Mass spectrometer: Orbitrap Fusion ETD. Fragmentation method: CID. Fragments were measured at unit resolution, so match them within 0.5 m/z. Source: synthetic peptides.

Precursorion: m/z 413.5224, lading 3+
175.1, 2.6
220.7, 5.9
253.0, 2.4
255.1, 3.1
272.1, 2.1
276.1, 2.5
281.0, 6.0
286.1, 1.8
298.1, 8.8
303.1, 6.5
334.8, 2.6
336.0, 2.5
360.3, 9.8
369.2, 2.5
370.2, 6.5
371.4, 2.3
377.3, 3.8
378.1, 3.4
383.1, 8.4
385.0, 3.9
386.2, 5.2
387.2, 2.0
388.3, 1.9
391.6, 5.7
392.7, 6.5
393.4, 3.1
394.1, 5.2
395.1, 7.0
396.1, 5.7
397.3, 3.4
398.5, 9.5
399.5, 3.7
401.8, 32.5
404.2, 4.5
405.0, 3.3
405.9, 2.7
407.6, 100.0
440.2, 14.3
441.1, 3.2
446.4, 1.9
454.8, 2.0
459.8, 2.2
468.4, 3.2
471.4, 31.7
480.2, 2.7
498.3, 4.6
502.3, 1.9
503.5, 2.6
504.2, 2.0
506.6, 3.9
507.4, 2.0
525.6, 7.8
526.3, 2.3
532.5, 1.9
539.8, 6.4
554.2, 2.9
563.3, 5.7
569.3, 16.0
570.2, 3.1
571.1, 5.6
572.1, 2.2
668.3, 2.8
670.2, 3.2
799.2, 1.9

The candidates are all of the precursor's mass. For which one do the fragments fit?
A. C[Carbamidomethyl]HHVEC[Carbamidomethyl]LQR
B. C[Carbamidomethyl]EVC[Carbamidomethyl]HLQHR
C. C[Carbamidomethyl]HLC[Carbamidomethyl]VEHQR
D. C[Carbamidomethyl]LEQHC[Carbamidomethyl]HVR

C[Carbamidomethyl]HLC[Carbamidomethyl]VEHQR, candidate C.

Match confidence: firm
Identified fragments: y1 175.1, b2 298.1, y2 303.1, y5²⁺ 334.8, y8³⁺ 360.3, a3 383.1, parent-H2O³⁺ 407.6, y3 440.2, y3 M+1 441.1, y7²⁺ 471.4, y8²⁺ 539.8, y4 569.3, y4 M+1 570.2, y5 668.3, b5 670.2